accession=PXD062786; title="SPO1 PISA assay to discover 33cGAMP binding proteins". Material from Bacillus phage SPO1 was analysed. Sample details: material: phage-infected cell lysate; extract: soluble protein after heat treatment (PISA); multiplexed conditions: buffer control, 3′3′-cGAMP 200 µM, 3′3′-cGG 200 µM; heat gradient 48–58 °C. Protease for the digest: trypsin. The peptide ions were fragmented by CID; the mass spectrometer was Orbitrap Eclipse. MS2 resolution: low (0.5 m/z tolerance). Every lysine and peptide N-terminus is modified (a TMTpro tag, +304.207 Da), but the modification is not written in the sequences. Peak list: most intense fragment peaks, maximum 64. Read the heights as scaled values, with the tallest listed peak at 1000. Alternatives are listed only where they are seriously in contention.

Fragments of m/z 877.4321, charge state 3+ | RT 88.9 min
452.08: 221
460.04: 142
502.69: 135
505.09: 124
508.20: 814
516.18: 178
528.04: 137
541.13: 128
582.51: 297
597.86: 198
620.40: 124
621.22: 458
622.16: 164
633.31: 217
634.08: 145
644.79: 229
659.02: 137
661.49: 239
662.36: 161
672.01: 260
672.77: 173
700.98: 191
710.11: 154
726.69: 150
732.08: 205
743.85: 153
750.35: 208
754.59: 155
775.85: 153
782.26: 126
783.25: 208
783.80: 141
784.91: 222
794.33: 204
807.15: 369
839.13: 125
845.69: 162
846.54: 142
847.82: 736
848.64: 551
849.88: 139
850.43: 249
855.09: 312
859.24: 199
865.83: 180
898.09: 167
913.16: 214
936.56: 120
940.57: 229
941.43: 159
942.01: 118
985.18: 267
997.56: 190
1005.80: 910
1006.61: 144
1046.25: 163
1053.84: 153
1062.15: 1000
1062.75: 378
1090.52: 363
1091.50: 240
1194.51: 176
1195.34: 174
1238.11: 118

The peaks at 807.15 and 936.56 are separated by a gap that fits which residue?
The residue matching the gap of 129.41 is glutamate (E), residue mass 129.04.

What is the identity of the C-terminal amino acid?
K (lysine).

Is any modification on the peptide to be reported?
None.

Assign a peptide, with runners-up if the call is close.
{"VHPDDYYAGENEEGELGK": "99%"}

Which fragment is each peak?
m/z 508.20: y(2)
m/z 516.18: b(6)^2+
m/z 541.13: b(2)
m/z 597.86: b(7)^2+
m/z 621.22: y(3)
m/z 622.16: y(3) isotope
m/z 633.31: b(8)^2+
m/z 750.35: y(4)
m/z 783.25: b(11)^2+
m/z 807.15: y(5)
m/z 847.82: b(12)^2+
m/z 936.56: y(6)
m/z 1005.80: b(15)^2+
m/z 1062.15: b(16)^2+
m/z 1090.52: b(17)^2+
m/z 1194.51: b(7)